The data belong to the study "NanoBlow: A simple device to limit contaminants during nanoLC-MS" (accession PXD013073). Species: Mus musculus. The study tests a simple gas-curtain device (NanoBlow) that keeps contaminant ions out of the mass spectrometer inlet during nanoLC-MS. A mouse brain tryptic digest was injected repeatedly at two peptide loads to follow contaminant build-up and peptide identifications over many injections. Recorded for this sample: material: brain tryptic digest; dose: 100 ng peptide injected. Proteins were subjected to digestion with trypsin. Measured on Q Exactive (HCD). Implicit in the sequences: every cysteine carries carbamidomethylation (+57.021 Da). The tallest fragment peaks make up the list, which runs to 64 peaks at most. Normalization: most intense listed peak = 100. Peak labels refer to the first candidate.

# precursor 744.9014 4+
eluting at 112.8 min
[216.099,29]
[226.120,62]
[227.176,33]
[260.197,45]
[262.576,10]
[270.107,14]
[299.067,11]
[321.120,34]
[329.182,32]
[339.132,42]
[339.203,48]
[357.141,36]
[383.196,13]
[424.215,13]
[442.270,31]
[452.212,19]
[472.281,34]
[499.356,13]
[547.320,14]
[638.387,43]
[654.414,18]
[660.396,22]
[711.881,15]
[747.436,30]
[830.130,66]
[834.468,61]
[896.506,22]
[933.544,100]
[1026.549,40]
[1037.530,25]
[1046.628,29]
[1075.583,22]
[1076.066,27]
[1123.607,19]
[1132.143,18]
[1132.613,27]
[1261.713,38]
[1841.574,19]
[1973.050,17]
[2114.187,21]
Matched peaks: 260.197 y_2, 472.281 y_4, 896.506 y_16 2+, 1026.549 y_18 2+, 1076.066 y_19 2+, 1132.613 y_20 2+, 1123.607 y_20-H2O 2+, 270.107 b_3-H2O, 357.141 b_4-H2O, 1037.530 b_10-NH3, 339.203 internal-LPQ
Best hit: EASSLPQLVEMIADHQ(deam)IETGLLKPDLK
ID confidence: toss-up